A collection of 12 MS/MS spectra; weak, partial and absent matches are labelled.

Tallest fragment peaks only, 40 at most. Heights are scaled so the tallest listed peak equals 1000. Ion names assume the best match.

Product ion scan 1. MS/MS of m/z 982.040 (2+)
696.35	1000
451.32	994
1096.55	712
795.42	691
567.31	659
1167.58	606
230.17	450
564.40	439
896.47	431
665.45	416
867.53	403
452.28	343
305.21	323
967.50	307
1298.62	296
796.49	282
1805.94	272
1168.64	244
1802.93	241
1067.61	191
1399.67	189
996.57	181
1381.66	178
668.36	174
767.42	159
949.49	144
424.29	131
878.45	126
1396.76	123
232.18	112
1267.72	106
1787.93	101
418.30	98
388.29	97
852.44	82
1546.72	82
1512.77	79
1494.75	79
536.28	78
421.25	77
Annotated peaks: 451.32 -> y(1) | 564.40 -> y(2) | 665.45 -> y(3) | 796.49 -> y(4) | 867.53 -> y(5) | 996.57 -> y(6) | 1067.61 -> y(7) | 1168.64 -> y(8) | 1267.72 -> y(9) | 1396.76 -> y(10) | 452.28 -> b(1) | 567.31 -> b(2) | 696.35 -> b(3) | 795.42 -> b(4) | 896.47 -> b(5) | 967.50 -> b(6) | 1096.55 -> b(7) | 1167.58 -> b(8) | 1298.62 -> b(9) | 1399.67 -> b(10) | 1512.77 -> b(11) | 878.45 -> b(5)-H2O | 949.49 -> b(6)-H2O | 1381.66 -> b(10)-H2O | 1494.75 -> b(11)-H2O | 424.29 -> a(1) | 668.36 -> a(3) | 767.42 -> a(4) | 305.21 -> whole tag
Ranked matches:
* (tmtpro)-FDEVTAEAMTLK(tmtpro) 0.99
Intensity explained: 86%
Backbone bonds with an ion: 11 of 11

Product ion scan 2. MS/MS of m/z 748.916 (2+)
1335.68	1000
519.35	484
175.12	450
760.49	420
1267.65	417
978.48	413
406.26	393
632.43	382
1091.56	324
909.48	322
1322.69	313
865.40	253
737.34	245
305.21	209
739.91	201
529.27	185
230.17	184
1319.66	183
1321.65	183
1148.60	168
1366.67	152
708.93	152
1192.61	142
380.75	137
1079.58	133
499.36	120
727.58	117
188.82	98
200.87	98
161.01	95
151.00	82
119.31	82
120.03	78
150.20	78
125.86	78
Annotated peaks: 175.12 -> y(1) | 737.34 -> y(7) | 865.40 -> y(8) | 978.48 -> y(9) | 1091.56 -> y(10) | 406.26 -> b(1) | 519.35 -> b(2) | 632.43 -> b(3) | 760.49 -> b(4) | 909.48 -> b(5) | 1079.58 -> b(7) | 1148.60 -> b(8)-H2O | 739.91 -> p-H2O^2+ | 305.21 -> whole tag
Ranked matches:
* [+304.2071]-TLIQC[+45.9877]LGSVGR 0.90

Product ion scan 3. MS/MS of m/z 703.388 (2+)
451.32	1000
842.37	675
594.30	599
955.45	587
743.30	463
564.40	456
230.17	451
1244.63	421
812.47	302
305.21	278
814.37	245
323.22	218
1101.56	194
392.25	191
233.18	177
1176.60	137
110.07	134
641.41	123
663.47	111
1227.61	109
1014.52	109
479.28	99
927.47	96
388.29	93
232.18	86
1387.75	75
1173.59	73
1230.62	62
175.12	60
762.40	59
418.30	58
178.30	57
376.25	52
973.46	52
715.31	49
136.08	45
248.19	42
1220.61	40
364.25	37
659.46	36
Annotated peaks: 451.32 -> y(1) | 564.40 -> y(2) | 663.47 -> y(3) | 812.47 -> y(4) | 1014.52 -> y(6) | 392.25 -> b(1) | 479.28 -> b(2) | 594.30 -> b(3) | 743.30 -> b(4) | 842.37 -> b(5) | 955.45 -> b(6) | 364.25 -> a(1) | 715.31 -> a(4) | 814.37 -> a(5) | 305.21 -> whole tag
Ranked matches:
* [+304.2071]-SSDC[+45.9877]VIK[+304.2071] 0.45
* [+304.2071]-SSDC[+45.9877]VLK[+304.2071] 0.45
The sequence fits with Ile and with Leu.

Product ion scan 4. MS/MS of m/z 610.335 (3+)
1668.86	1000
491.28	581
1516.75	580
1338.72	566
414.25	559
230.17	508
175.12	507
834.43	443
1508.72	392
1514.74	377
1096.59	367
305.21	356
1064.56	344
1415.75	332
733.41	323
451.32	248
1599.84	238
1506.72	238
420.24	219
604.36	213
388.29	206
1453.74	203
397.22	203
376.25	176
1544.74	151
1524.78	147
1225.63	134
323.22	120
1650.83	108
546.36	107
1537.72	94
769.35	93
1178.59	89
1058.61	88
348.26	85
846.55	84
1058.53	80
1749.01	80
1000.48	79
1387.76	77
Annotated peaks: 175.12 -> y(1) | 414.25 -> y(4) | 846.55 -> y(5) | 1096.59 -> y(7) | 1225.63 -> y(8) | 1338.72 -> y(9) | 1453.74 -> y(10) | 376.25 -> b(1) | 491.28 -> b(2) | 604.36 -> b(3) | 733.41 -> b(4) | 1415.75 -> b(7) | 397.22 -> y(4)-NH3 | 348.26 -> a(1) | 1387.76 -> a(7) | 305.21 -> whole tag
Ranked matches:
* [+304.2071]-ADLEC[+45.9877]TK[+304.2071]PAAR 0.90

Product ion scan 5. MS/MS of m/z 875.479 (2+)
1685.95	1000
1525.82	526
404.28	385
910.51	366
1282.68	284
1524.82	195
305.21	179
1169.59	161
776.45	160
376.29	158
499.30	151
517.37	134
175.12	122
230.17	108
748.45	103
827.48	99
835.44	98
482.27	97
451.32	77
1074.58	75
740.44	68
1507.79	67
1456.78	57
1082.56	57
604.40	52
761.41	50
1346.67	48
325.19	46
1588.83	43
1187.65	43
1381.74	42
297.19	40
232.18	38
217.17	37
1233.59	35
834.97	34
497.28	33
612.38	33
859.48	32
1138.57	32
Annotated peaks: 175.12 -> y(1) | 499.30 -> y(5) | 612.38 -> y(6) | 740.44 -> y(7) | 827.48 -> y(8) | 1233.59 -> y(12) | 1346.67 -> y(13) | 404.28 -> b(1) | 517.37 -> b(2) | 604.40 -> b(3) | 776.45 -> b(5) | 1138.57 -> b(8) | 482.27 -> y(5)-NH3 | 910.51 -> y(9)-CH4SO | 1082.56 -> y(11)-CH4SO | 1169.59 -> y(12)-CH4SO | 1282.68 -> y(13)-CH4SO | 859.48 -> b(6)-CH4SO | 1074.58 -> b(8)-CH4SO | 1187.65 -> b(9)-CH4SO | 376.29 -> a(1) | 748.45 -> a(5) | 325.19 -> int(PAGV) | 305.21 -> whole tag
Ranked matches:
* (tmtpro)-VLSGDM(ox)SQLPAGVR 0.99
Intensity explained: 54%
Backbone bonds with an ion: 9 of 13

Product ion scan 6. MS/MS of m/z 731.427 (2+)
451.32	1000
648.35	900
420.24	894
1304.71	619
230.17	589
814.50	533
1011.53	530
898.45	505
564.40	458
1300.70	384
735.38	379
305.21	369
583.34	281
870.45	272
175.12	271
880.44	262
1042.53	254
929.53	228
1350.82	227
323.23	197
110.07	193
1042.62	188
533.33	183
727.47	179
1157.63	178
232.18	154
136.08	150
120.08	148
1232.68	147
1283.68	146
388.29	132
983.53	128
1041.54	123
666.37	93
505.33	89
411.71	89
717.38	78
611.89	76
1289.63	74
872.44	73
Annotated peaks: 451.32 -> y(1) | 564.40 -> y(2) | 727.47 -> y(3) | 814.50 -> y(4) | 929.53 -> y(5) | 1042.62 -> y(6) | 420.24 -> b(1) | 533.33 -> b(2) | 648.35 -> b(3) | 735.38 -> b(4) | 898.45 -> b(5) | 1011.53 -> b(6) | 717.38 -> b(4)-H2O | 880.44 -> b(5)-H2O | 505.33 -> a(2) | 870.45 -> a(5) | 983.53 -> a(6) | 136.08 -> Imm-Y | 305.21 -> whole tag
Ranked matches:
* (tmtpro)-DLDSYLK(tmtpro) 0.99
Intensity explained: 62%
Backbone bonds with an ion: 6 of 6

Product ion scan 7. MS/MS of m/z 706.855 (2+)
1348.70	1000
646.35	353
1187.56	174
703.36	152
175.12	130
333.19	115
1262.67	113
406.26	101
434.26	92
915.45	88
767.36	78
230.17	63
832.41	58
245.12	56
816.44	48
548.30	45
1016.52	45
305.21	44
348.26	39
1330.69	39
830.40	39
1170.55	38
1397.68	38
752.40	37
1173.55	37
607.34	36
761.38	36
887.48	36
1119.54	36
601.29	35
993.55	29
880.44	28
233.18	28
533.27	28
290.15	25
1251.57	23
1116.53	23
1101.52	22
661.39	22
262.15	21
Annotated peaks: 175.12 -> y(1) | 262.15 -> y(2) | 333.19 -> y(3) | 533.27 -> y(5) | 646.35 -> y(6) | 761.38 -> y(7) | 832.41 -> y(8) | 434.26 -> b(1) | 767.36 -> b(4) | 880.44 -> b(5) | 245.12 -> y(2)-NH3 | 915.45 -> y(9)-CH4SO | 703.36 -> b(4)-CH4SO | 816.44 -> b(5)-CH4SO | 887.48 -> b(6)-CH4SO | 1016.52 -> b(7)-CH4SO | 406.26 -> a(1) | 305.21 -> whole tag
Ranked matches:
* (tmtpro)-EM(ox)ADIAEASR 0.99
Intensity explained: 44%
Backbone bonds with an ion: 8 of 9

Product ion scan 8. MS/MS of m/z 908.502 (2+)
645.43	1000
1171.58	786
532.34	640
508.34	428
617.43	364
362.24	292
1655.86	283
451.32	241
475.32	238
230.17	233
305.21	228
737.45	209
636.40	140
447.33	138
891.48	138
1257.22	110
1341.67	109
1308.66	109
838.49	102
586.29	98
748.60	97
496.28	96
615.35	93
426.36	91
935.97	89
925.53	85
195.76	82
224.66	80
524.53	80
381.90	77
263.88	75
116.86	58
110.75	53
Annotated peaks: 451.32 -> y(1) | 508.34 -> y(2) | 636.40 -> y(3) | 737.45 -> y(4) | 838.49 -> y(5) | 925.53 -> y(6) | 1171.58 -> y(8) | 586.29 -> y(8)^2+ | 1341.67 -> y(10) | 362.24 -> b(1) | 475.32 -> b(2) | 532.34 -> b(3) | 645.43 -> b(4) | 891.48 -> b(6) | 1308.66 -> b(10) | 447.33 -> a(2) | 617.43 -> a(4) | 305.21 -> whole tag
Ranked matches:
* [+304.2071]-GIGLPC[+45.9877]STTQGK[+304.2071] 0.90

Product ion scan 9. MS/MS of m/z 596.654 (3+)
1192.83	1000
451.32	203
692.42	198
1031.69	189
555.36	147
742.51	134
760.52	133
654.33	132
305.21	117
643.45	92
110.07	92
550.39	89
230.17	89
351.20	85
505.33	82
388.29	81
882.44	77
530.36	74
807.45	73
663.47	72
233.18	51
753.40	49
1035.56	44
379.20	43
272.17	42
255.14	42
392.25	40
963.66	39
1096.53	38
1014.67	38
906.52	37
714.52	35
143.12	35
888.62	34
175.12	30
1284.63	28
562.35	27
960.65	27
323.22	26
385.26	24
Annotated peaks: 175.12 -> y(1) | 272.17 -> y(2) | 385.26 -> y(3) | 555.36 -> y(5) | 692.42 -> y(6) | 807.45 -> y(7) | 906.52 -> y(8) | 1035.56 -> y(9) | 392.25 -> b(1) | 505.33 -> b(2) | 654.33 -> b(3) | 753.40 -> b(4) | 882.44 -> b(5) | 1096.53 -> b(7) | 255.14 -> y(2)-NH3 | 110.07 -> Imm-H | 305.21 -> whole tag
Ranked matches:
* [+304.2071]-SIC[+45.9877]VEVDHGLLPR 0.90

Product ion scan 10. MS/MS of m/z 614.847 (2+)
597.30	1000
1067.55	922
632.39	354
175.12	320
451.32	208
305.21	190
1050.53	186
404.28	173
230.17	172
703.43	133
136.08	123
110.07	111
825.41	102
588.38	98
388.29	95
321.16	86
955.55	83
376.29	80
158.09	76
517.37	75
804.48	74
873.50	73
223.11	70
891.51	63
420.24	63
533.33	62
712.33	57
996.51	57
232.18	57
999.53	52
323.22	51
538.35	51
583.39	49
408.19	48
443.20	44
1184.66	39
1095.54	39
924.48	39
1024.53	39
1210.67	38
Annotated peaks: 175.12 -> y(1) | 597.30 -> y(5) | 712.33 -> y(6) | 825.41 -> y(7) | 404.28 -> b(1) | 517.37 -> b(2) | 632.39 -> b(3) | 703.43 -> b(4) | 804.48 -> b(5) | 891.51 -> b(6) | 158.09 -> y(1)-NH3 | 321.16 -> y(2)-NH3 | 408.19 -> y(3)-NH3 | 873.50 -> b(6)-H2O | 376.29 -> a(1) | 136.08 -> Imm-Y | 305.21 -> whole tag
Ranked matches:
* (tmtpro)-VLDATSYR 0.99
Intensity explained: 54%
Backbone bonds with an ion: 7 of 7

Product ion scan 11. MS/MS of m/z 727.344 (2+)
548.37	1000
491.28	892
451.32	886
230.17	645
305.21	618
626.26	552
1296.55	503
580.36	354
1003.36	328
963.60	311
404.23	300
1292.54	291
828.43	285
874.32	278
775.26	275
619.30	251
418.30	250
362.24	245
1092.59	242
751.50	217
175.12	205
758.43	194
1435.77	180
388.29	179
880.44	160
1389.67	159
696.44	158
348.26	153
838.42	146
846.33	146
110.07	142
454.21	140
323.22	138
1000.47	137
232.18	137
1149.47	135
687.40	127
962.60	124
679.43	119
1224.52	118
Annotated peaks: 451.32 -> y(1) | 580.36 -> y(2) | 679.43 -> y(3) | 828.43 -> y(4) | 1000.47 -> y(6) | 454.21 -> b(1) | 626.26 -> b(3) | 775.26 -> b(4) | 874.32 -> b(5) | 1003.36 -> b(6) | 846.33 -> a(5) | 305.21 -> whole tag
Ranked matches:
* [+304.2071]-C[+45.9877]GDC[+45.9877]VEK[+304.2071] 0.90

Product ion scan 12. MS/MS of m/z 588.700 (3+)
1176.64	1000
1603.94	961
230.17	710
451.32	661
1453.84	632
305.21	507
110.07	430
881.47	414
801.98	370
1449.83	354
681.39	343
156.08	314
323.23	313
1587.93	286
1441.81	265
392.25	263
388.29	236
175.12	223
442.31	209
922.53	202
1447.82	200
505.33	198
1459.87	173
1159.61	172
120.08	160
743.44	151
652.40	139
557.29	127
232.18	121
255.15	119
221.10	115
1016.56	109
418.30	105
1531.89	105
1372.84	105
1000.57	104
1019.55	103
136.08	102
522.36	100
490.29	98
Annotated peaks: 451.32 -> y(1) | 442.31 -> y(2)^2+ | 1372.84 -> y(6) | 392.25 -> b(1) | 505.33 -> b(2) | 652.40 -> b(3) | 881.47 -> b(5) | 120.08 -> Imm-F | 305.21 -> whole tag
Ranked matches:
* (tmtpro)-SLFNDK(tmtpro)K(tmtpro) 0.98
Intensity explained: 23%
Backbone bonds with an ion: 5 of 6

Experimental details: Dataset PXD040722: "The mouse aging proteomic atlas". Source organism: Mus musculus. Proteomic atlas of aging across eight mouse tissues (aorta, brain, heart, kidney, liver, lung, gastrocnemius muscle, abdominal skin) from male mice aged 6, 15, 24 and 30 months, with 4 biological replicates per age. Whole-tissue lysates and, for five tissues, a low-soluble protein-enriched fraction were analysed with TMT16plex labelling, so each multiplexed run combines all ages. The proteins were cleaved with trypsin. Measurements were performed with Orbitrap Fusion Lumos as the instrument.